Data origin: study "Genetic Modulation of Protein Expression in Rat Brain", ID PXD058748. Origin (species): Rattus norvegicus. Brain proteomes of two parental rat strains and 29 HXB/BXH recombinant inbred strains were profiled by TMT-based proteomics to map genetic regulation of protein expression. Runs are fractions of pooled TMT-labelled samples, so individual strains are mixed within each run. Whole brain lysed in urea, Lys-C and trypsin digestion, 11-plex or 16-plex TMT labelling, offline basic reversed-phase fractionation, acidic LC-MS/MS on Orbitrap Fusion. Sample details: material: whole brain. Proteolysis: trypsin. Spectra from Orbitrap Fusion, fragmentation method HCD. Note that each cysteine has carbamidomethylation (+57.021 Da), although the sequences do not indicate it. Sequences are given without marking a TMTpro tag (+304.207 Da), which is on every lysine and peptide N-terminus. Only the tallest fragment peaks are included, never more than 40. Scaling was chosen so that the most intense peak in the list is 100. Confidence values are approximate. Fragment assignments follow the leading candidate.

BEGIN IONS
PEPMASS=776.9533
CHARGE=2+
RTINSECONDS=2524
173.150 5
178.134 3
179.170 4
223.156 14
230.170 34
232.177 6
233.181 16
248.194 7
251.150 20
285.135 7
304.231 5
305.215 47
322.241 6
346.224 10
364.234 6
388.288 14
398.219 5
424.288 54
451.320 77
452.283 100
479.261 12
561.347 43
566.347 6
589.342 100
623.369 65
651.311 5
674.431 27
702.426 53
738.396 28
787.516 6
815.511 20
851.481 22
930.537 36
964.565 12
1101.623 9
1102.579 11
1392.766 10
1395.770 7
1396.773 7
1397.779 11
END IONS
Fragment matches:
451.320,y1 +K
566.347,y2 +D
623.369,y3 +G
738.396,y4 +D
851.481,y5 +I
964.565,y6 +L
1101.623,y7 +H
452.283,b1 +F
589.342,b2 +H
702.426,b3 +L
815.511,b4 +I
930.537,b5 +D
1102.579,b7 +GD
424.288,a1
561.347,a2
674.431,a3
787.516,a4
223.156,int(HL-CO)
251.150,int(HL)
364.234,int(HLI)
479.261,int(HLID)
305.215,tag ion
Match: FHLIDGDK
Probability correct: 99%
Modifications: only the fixed ones | Chemical formula: C59[13C]14H115N13[15N]4O19 | Calculated mass: 1551.8906 Da | Intensity explained: 83% | Cleavages seen: 7 of 7 | Taxon: Rattus norvegicus | Measured neutral mass: 1551.892 Da | Residues the ladder does not order: none